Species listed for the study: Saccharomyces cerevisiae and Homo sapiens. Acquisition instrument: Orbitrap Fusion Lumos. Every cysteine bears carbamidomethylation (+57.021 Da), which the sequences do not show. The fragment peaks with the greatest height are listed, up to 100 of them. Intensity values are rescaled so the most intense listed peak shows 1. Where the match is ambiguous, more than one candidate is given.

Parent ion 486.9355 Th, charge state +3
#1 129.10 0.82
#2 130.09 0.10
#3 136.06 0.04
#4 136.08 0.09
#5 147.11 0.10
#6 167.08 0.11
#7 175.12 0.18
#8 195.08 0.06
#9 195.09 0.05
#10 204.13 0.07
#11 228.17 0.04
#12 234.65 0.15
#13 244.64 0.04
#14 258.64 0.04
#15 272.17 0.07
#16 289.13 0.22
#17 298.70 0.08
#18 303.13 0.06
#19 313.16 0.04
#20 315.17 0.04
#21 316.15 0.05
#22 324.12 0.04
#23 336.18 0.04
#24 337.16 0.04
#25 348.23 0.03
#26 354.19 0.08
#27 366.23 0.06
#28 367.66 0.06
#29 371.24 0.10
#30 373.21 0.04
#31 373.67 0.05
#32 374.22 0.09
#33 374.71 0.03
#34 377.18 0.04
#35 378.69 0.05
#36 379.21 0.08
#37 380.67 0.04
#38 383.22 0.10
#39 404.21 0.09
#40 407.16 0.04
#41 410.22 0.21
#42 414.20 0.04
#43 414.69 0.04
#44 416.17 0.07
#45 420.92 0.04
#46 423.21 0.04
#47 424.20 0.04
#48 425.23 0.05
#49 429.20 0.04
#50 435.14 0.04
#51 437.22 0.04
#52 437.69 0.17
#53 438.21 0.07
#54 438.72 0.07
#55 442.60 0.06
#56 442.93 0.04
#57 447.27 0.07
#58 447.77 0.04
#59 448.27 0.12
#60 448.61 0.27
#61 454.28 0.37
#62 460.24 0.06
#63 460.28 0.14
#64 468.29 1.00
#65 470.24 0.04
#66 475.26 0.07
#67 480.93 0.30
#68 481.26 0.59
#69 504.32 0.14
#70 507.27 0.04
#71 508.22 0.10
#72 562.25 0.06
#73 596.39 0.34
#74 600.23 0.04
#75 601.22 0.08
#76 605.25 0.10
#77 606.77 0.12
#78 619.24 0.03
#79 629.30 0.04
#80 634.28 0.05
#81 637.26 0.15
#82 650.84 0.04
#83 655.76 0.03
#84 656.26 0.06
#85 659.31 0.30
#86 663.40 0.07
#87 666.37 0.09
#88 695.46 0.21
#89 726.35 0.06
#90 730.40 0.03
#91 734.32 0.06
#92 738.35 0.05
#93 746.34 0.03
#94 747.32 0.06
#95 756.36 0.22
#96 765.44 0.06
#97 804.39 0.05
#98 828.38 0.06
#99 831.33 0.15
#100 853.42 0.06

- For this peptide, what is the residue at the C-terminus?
  Arginine, written R.

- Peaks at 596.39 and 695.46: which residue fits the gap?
  The spacing comes out at 99.07. That corresponds to valine (V), residue mass 99.07.

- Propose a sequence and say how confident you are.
  QRS[+79.9663]PSKVKPPVR
Reliability: near certain
Next best: none close

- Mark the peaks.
  y1	175.12
y4++	234.65
y5++	298.70
y6++	348.23
b3-H3PO4	354.19
y3	371.24
b6-H2O++	373.67
b7-H3PO4++	383.22
b7-H2O++	423.21
b3-NH3	435.14
b8-H3PO4++	447.27
b8-H3PO4++ isotope	447.77
parent-H3PO4+++	454.28
y4	468.29
parent-H2O+++	480.93
parent-NH3+++	481.26
y9++	504.32
y5	596.39
b6-H3PO4	666.37
y6	695.46
b6-H2O	746.34
b6-NH3	747.32
b7-H3PO4	765.44